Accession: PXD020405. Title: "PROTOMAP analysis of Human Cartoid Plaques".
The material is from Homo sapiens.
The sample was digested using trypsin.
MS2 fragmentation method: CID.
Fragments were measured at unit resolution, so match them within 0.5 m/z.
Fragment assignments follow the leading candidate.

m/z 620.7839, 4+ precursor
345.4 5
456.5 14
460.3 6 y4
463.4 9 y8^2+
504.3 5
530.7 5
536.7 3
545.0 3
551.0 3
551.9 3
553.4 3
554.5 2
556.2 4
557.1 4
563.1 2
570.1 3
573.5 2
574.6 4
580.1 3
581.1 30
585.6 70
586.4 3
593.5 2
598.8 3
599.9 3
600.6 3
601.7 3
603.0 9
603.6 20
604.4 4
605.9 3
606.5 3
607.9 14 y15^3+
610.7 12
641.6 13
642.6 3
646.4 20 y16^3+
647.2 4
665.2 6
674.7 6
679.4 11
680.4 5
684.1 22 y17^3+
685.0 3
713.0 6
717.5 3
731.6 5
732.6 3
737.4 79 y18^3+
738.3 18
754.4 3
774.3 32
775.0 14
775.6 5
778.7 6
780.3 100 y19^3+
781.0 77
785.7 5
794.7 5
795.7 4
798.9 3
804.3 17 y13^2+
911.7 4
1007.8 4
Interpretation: AAEC[+57.0215]LDVDEC[+57.0215]HRVPPPC[+71.0371]DLGR (0.45)